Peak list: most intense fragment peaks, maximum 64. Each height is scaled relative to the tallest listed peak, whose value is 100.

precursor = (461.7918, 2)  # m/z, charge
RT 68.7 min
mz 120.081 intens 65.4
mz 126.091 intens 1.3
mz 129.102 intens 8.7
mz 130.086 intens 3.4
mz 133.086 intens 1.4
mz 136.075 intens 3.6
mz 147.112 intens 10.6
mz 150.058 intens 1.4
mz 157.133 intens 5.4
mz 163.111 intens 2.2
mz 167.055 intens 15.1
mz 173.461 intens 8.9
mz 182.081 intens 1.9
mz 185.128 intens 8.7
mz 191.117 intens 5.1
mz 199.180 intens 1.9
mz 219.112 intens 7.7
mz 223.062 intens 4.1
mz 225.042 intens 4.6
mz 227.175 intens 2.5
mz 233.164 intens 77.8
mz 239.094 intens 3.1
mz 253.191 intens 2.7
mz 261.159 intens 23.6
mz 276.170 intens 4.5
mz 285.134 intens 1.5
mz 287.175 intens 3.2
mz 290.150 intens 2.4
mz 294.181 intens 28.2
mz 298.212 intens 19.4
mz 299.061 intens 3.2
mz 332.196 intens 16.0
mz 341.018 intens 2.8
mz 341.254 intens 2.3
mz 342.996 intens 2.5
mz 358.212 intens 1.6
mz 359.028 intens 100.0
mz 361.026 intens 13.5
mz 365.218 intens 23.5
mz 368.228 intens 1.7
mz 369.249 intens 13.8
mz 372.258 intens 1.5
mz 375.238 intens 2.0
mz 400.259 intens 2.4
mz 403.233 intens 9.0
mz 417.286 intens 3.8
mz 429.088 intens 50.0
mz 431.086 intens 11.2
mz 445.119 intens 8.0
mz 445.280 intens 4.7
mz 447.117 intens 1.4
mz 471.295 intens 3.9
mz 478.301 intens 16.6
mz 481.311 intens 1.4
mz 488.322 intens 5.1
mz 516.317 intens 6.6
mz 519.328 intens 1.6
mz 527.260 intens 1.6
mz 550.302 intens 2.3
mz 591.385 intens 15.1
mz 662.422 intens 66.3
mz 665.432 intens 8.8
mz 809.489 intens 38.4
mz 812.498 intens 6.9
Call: IFALLAFK (0.70); else IFALIAFK (0.25)
Ion assignments, taking the likeliest candidate: immonium F = 120.081 | y1-18 = 129.102 | y1-17 = 130.086 | y1 = 147.112 | internal AL-28 = 157.133 | internal AL = 185.128 | internal FA-28 = 191.117 | internal LL-28 = 199.180 | internal FA = 219.112 | internal LL = 227.175 | a2 = 233.164 | b2 = 261.159 | y2-18 = 276.170 | y2 = 294.181 | internal ALL = 298.212 | b3 = 332.196 | y3 = 365.218 | internal ALLA = 369.249 | a4 = 417.286 | b4 = 445.280 | y4 = 478.301 | y5 = 591.385 | y6 = 662.422 | y7 = 809.489

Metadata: Proteolytic enzyme: trypsin. Fragment spectra were generated by HCD and measured on Orbitrap Fusion.